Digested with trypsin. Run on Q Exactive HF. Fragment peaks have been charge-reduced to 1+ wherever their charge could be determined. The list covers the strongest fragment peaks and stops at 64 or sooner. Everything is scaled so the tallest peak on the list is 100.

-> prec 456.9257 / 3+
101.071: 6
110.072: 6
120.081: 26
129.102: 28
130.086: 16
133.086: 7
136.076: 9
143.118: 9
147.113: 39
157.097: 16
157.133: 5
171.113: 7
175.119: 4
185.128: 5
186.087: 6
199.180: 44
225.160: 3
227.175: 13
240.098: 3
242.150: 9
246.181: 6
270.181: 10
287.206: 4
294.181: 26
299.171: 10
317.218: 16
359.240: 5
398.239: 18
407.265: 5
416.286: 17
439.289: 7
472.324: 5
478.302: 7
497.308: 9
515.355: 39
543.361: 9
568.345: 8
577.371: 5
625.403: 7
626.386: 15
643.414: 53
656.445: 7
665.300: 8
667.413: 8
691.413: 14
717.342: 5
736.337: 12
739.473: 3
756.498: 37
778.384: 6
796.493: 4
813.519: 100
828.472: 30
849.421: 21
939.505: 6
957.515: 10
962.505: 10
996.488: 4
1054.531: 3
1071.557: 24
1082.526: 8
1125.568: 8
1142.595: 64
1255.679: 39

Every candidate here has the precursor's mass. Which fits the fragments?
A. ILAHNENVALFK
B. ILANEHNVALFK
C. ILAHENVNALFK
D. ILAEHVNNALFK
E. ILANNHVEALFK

Answer: B

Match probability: 0.99
Explained peaks: 1142.595: y10 | 199.180: a2 | 1255.679: y11 | 147.113: y1 | 828.472: y7 | 129.102: y1-H2O | 294.181: y2 | 120.081: imm. F | 1071.557: y9 | 398.239: int(NVAL) | 130.086: y1-NH3 | 691.413: y6 | 227.175: b2 | 962.505: b9 | 957.515: y8 | 299.171: int(LAN) | 143.118: int(VA-CO) | 1125.568: y10-NH3 | 478.302: y4 | 171.113: int(VA) | 939.505: y8-H2O | 186.087: int(AN) | 110.072: imm. H | 157.133: int(LA-CO) | 407.265: y3 | 577.371: y5 | 185.128: int(LA) | 1054.531: y9-NH3